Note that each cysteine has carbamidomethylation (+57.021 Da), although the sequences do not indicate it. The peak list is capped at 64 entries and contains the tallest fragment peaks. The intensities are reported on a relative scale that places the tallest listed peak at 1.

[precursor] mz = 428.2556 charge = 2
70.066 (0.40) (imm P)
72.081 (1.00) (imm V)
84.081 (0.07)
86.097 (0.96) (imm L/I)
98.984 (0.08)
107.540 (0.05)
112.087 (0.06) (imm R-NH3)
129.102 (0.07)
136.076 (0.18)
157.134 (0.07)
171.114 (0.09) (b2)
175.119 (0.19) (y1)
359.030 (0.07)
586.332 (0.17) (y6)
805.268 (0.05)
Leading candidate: LGVSGPIGR (confidence 90%)
Modifications: none; Molecular formula: C37H66N12O11; Theoretical neutral mass: 854.4974 Da; Precursor mass error: -0.9 ppm; Explained intensity: 82%; Cleavages seen: 3 of 8; Source protein: TIGR01777 family protein (DC432_01860, A0A2T7WWL9); Neutral mass: 854.497 Da; Order not shown by the fragments: L1-G2, S4-G8

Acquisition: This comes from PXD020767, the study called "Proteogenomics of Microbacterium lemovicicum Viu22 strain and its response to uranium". The sample material stems from Microbacterium sp. LEw-1055. Recorded for this sample: strain: Viu22. Peptides were generated by digestion with trypsin. Note that the instrument was Q Exactive HF.